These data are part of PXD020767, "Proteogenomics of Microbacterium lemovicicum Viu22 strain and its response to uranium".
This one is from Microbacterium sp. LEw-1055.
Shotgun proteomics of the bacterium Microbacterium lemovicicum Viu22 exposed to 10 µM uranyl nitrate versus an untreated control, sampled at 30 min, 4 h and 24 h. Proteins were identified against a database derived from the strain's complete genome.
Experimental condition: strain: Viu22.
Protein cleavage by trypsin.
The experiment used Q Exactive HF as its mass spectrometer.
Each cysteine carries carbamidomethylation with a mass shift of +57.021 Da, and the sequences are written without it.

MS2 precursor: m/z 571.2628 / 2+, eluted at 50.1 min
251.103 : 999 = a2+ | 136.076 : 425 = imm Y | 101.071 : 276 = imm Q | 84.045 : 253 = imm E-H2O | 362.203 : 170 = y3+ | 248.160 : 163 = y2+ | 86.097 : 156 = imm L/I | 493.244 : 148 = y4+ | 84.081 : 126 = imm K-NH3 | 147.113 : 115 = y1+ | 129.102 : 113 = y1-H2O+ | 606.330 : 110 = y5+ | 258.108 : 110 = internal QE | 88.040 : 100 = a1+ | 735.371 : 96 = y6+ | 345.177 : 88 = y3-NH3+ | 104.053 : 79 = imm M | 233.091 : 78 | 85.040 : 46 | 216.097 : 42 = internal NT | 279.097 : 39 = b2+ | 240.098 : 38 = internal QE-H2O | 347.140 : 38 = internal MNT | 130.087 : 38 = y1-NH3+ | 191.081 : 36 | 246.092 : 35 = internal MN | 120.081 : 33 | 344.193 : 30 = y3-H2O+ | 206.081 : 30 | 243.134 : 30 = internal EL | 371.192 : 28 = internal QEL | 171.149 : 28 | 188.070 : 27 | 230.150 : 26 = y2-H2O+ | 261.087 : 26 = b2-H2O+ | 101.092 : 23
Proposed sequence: DYQELMNTK
P(correct): 99%
Elemental formula: C48H76N12O18S | Calculated mass: 1140.5121 Da | Matched intensity: 93% | Backbone bonds with an ion: 7 of 8 | Order not shown by the fragments: D1-Y2